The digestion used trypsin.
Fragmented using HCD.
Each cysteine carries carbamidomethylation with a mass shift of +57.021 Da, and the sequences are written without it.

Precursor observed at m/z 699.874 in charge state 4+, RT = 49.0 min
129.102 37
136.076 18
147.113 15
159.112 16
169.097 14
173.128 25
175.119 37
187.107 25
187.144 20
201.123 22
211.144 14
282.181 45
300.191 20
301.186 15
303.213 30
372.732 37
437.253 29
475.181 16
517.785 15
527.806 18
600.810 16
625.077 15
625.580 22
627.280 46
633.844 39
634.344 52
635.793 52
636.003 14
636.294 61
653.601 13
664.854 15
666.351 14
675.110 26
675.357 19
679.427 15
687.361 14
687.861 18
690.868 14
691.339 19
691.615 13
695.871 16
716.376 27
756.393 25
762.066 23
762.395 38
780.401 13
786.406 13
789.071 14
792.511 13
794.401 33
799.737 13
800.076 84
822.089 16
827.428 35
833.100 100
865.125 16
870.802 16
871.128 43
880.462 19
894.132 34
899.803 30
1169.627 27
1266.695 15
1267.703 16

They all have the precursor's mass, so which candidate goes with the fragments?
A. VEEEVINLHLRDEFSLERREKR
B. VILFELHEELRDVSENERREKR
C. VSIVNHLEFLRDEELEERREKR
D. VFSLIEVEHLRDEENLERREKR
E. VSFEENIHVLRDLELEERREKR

Pick C, VSIVNHLEFLRDEELEERREKR. The b and y ion matches total 7 for A, 6 for B, 14 for C, 6 for D and 8 for E.

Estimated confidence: 99%
What each peak is:
175.12	y1
303.21	y2
372.73	y5++
437.25	y6++
687.36	y10++
716.38	y16+++
762.07	y17+++
800.08	y18+++
833.10	y19+++
625.08	y19++++
870.80	y20+++
899.80	y21+++
675.11	y21++++
187.11	b2
300.19	b3
789.07	b19+++
169.10	b2-H2O
282.18	b3-H2O
159.11	a2
675.36	y21++++ isotope
687.86	y10++ isotope
762.40	y17+++ isotope